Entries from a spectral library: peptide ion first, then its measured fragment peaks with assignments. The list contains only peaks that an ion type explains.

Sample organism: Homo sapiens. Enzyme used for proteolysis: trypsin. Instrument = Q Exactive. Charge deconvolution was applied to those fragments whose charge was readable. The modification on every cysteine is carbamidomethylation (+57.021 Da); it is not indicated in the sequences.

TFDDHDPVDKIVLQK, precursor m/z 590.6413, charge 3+
	101.072   259 = immonium Q
	110.072   312 = immonium H
	120.081   1536 = immonium F
	129.102   4036 = y1-H2O
	130.086   1139 = y1-NH3
	147.113   1753 = y1
	169.133   998 = PV-CO internal
	197.128   188 = PV internal
	213.158   370 = IV internal
	221.128   10000 = a2
	242.150   400 = LQ internal
	244.128   359 = DK internal
	249.123   1630 = b2
	253.093   1439 = DH internal
	257.160   592 = y2-H2O
	258.144   1276 = y2-NH3
	275.170   1299 = y2
	364.754   283 = y6++
	368.119   1410 = DDH internal
	388.254   1504 = y3
	422.274   353 = y7++
	483.146   2698 = DDHD internal
	487.322   1553 = y4
	584.972   326 = p-NH3+++
	600.405   1237 = y5
	616.236   345 = b5
	633.296   322 = b11-H2O++
	646.365   486 = y11++
	691.826   588 = b12++
	703.881   810 = y12++
	728.504   920 = y6
	731.263   3962 = b6
	752.884   840 = y13-NH3++
	834.930   652 = y14++
	843.528   1854 = y7
	927.382   504 = b8
	1039.651   4421 = y9
	1042.398   1403 = b9
	1154.659   367 = y10
	1283.580   695 = b11
	1521.787   5767 = y13
Match probability: 0.99